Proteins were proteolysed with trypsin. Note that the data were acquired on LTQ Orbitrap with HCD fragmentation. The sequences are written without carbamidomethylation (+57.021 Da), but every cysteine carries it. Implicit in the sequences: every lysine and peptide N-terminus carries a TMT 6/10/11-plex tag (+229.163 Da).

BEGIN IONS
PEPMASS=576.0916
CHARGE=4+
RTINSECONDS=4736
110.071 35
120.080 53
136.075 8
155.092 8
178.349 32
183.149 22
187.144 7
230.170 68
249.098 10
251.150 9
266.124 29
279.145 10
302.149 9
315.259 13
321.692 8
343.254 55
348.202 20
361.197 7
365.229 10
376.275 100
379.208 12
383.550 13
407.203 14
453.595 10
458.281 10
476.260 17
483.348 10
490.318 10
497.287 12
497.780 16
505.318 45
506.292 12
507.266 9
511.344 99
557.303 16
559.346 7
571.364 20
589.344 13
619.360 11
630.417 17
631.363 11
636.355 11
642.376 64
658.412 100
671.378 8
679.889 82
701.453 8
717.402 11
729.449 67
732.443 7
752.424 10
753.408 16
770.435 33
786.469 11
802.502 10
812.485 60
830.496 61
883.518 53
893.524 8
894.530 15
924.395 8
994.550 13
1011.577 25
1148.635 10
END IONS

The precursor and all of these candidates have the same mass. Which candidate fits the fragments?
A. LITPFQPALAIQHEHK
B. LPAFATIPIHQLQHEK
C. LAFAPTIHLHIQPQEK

B = LPAFATIPIHQLQHEK. For the b and y ions, the match counts are 5 for A, 18 for B and 8 for C.

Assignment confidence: confident
Matched peaks: 110.071 = imm(H), 120.080 = imm(F), 230.170 = cleaved tag, 251.150 = int. IH, 266.124 = int. HQ, 315.259 = a1, 321.692 = y3^2, 343.254 = b1, 348.202 = int. PIH, 376.275 = y1, 379.208 = int. IHQ, 383.550 = y7^3, 453.595 = y9^3, 476.260 = int. PIHQ, 483.348 = a3, 497.287 = y6-H2O^2, 497.780 = y6-NH3^2, 505.318 = y2, 506.292 = y6^2, 507.266 = int. HQLQ, 511.344 = b3, 589.344 = int. PIHQL, 630.417 = a4, 631.363 = y8^2, 642.376 = y3, 658.412 = b4, 671.378 = y9-NH3^2, 679.889 = y9^2, 701.453 = a5, 717.402 = int. PIHQLQ, 729.449 = b5, 752.424 = y4-H2O, 753.408 = y4-NH3, 770.435 = y4, 802.502 = a6, 812.485 = b6-H2O, 830.496 = b6, 883.518 = y5, 994.550 = y6-NH3, 1011.577 = y6, 1148.635 = y7